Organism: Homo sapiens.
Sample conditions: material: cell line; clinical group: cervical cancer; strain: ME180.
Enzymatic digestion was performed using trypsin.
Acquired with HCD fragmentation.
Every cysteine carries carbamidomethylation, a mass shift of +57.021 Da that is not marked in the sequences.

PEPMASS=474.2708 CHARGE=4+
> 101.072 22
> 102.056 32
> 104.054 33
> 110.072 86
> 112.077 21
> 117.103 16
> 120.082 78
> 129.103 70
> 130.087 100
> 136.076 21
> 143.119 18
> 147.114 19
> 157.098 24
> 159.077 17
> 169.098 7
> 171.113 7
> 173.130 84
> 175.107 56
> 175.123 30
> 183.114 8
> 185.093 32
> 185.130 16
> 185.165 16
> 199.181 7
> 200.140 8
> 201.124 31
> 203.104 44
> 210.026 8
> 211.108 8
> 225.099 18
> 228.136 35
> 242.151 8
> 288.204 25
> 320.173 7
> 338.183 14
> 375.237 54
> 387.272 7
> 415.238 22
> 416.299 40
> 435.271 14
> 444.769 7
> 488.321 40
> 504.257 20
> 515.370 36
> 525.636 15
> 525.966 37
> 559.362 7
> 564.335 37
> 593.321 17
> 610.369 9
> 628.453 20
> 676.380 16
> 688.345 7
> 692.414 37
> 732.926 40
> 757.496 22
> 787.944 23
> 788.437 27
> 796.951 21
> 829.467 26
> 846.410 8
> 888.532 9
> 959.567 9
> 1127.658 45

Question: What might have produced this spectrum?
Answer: TTVQLSHPAAMELVLRK
Assignment confidence: secure

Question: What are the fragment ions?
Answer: 130.09 = y1-NH3 | 110.07 = immonium H | 173.13 = int TV-CO | 129.10 = y1-H2O | 175.11 = a2 | 1127.66 = y10 | 203.10 = b2 | 732.93 = y13²⁺ | 416.30 = y3 | 564.34 = y10²⁺ | 515.37 = y4 | 228.14 = int VQ | 104.05 = immonium M | 185.09 = b2-H2O | 102.06 = immonium E | 201.12 = int TV | 788.44 = y14-NH3²⁺ | 787.94 = y14-H2O²⁺ | 757.50 = y6 | 101.07 = immonium Q | 796.95 = y14²⁺ | 628.45 = y5 | 147.11 = y1 | 225.10 = int SH | 676.38 = y12²⁺ | 338.18 = int LSH | 888.53 = y7 | 959.57 = y8 | 242.15 = int QL | 183.11 = int TV-H2O | 200.14 = y3-NH3²⁺ | 169.10 = int PA | 320.17 = int LSH-H2O | 444.77 = y7²⁺

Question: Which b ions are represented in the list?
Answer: b2.

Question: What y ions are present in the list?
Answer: y1, y3, y4, y5, y6, y7, y8, y10, y12, y13 and y14.

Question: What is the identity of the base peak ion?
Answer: It is y1-NH3 at m/z 130.087: the last residue (K), charge 1+ after loss of ammonia.

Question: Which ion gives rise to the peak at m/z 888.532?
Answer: The peak at m/z 888.532 is y7: the last 7 residues (MELVLRK), charge 1+.